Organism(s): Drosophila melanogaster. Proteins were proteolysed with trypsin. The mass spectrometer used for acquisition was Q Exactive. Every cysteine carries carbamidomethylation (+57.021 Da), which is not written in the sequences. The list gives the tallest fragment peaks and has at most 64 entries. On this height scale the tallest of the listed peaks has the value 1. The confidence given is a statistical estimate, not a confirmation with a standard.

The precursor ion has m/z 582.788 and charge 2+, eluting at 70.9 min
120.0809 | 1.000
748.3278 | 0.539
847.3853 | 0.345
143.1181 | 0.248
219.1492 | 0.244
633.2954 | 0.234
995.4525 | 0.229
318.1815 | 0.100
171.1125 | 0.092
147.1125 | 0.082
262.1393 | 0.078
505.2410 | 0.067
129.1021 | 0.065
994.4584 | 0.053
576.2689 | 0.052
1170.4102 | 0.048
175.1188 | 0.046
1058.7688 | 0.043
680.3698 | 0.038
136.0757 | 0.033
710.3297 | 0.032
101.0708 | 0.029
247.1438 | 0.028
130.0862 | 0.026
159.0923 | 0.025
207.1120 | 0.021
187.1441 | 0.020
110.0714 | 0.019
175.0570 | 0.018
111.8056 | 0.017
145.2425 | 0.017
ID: GLFVDGAGWDK 0.99
Modifications: none
Molecular formula: C54H77N13O16
Theoretical neutral mass: 1163.5611 Da
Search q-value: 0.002
Taxon: Drosophila melanogaster
Measured neutral mass: 1163.561 Da
Cleavage: one end was not made by the enzyme
Peak labels: 120.0809 imm(F), 129.1021 y1-H2O, 130.0862 y1-NH3, 143.1181 a2, 147.1125 y1, 159.0923 imm(W), 171.1125 b2, 219.1492 int FV-CO, 247.1438 int FV, 262.1393 y2, 318.1815 b3, 505.2410 y4, 576.2689 y5, 633.2954 y6, 748.3278 y7, 847.3853 y8, 994.4584 y9